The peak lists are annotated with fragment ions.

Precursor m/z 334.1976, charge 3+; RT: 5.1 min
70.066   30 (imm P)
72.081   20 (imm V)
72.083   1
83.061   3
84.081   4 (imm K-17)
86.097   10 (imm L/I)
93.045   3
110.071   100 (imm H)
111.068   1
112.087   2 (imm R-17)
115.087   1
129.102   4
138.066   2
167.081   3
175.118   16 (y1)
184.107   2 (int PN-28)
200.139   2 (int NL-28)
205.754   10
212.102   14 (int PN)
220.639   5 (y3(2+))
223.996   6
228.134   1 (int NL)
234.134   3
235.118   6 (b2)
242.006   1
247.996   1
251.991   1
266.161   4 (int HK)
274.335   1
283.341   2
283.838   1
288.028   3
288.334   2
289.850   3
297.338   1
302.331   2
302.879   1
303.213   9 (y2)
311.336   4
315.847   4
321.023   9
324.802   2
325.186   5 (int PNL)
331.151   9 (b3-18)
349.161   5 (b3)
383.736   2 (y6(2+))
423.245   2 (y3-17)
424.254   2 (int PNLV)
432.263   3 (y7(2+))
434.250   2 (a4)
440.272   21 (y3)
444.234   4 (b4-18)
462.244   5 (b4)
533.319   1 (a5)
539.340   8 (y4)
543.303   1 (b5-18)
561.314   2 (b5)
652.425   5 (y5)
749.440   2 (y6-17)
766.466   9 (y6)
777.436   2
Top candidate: HPNLVHKR (prob. 0.99)
Molecular formula: C44H73N17O10
Mass error: -1.7 ppm
Cleavages seen: 7 of 7
Source protein: Glycogen debranching enzyme (Agl, F8VPN4)
Protein positions: 1352-1359
Stretches of unproven order: none

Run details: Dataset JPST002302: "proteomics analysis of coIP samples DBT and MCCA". Taxon: Mus musculus. Recorded for this sample: genotype: wild type; treatment: IgG control pull-down. Protein digestion was performed with trypsin. Tandem mass spectra were obtained on Q Exactive by means of HCD fragmentation.